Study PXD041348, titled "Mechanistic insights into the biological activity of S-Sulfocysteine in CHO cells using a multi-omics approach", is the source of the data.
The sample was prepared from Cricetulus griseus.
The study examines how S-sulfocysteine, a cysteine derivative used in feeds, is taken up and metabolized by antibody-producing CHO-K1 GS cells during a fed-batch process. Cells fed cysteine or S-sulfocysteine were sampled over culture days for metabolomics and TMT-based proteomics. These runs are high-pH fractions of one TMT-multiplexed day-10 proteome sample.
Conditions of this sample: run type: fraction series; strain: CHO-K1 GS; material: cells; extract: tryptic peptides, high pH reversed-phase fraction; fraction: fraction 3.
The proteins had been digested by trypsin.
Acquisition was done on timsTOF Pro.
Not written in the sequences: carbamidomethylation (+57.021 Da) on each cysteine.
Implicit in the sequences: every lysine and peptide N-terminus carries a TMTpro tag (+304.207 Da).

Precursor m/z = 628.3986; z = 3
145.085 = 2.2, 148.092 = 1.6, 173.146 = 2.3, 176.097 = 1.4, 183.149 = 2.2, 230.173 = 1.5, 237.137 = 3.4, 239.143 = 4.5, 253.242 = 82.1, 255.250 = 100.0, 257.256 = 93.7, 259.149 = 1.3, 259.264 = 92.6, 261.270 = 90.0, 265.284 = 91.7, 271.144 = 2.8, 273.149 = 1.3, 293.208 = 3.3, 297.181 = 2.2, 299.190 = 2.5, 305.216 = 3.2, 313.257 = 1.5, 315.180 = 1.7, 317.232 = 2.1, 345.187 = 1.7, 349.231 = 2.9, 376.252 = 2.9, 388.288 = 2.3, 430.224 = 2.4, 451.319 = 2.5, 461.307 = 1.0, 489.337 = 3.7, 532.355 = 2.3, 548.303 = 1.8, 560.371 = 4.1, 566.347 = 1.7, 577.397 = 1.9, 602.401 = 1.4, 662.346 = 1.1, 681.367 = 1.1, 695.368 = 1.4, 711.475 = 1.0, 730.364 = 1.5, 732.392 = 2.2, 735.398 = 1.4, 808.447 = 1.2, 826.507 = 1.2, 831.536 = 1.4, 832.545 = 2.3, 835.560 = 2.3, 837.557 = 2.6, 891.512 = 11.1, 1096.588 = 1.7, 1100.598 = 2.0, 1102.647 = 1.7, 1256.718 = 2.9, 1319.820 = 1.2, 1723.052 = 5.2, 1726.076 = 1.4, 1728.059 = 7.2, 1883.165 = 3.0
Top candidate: ALAKPLDDK [good]
Calculated monoisotopic mass: 1882.1709 Da
Precursor mass error: +1.6 ppm
Matched intensity: 4%
Backbone bonds with an ion: 7 of 8
Order not fixed by the main ion series: P5-L6
Assigned peaks: 305.216 (tag ion), 376.252 (b1), 451.319 (y1), 489.337 (b2), 560.371 (b3), 566.347 (y2), 681.367 (y3), 891.512 (y5)